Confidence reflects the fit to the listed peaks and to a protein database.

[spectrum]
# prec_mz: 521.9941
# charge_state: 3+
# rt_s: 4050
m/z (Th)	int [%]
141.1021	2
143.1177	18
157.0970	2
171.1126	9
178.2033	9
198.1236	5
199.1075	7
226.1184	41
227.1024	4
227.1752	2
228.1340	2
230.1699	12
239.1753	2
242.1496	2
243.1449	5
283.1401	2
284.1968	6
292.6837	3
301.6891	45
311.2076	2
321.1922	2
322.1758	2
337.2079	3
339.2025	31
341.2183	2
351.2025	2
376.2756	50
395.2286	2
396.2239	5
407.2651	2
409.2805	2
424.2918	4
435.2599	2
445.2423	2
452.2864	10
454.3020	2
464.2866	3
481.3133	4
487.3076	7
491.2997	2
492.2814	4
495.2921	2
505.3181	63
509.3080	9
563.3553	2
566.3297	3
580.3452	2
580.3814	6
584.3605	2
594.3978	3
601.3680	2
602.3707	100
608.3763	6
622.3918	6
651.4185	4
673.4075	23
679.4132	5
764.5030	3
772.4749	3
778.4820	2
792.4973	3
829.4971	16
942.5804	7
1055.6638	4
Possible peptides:
1) GLLPQLLGVAPEK[TMT6plex], 80%
2) GLIPQLIGVAPEK[TMT6plex], 15%
The sequence fits with Ile and with Leu.
Observed mass: 1562.960 Da
Peak identities (best match):
602.3707 → y3
505.3181 → y2
376.2756 → y1
301.6891 → y3(2+)
226.1184 → internal PQ
339.2025 → internal LPQ
673.4075 → y4
143.1177 → a2
829.4971 → y6
230.1699 → whole tag
452.2864 → internal LLPQ
509.3080 → b5
171.1126 → b2
942.5804 → y7
199.1075 → internal PE-CO
487.3076 → y2-H2O
608.3763 → internal PQLLGV
284.1968 → b3
622.3918 → b6
198.1236 → internal PQ-CO
481.3133 → a5
227.1024 → internal PE
1055.6638 → y8
492.2814 → b5-NH3
792.4973 → b8
772.4749 → y5
292.6837 → y3-H2O(2+)
764.5030 → a8
594.3978 → a6
337.2079 → y4(2+)
341.2183 → internal LGVA
584.3605 → y3-H2O
491.2997 → b5-H2O
228.1340 → internal GVA
242.1496 → internal QL
157.0970 → internal GV
227.1752 → internal LL

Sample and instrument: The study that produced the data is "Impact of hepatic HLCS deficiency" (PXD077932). The sample was taken from Mus musculus. Experimental condition: run type: fraction series; material: liver; genotype: Hlcs floxed; time: 24 h fasted; tmt mix: eGFP-injected control and iCre-injected Hlcs liver knockout; fraction: 10. Enzyme used for proteolysis: trypsin. Fragmentation was carried out by HCD, with Orbitrap Fusion Lumos as the instrument.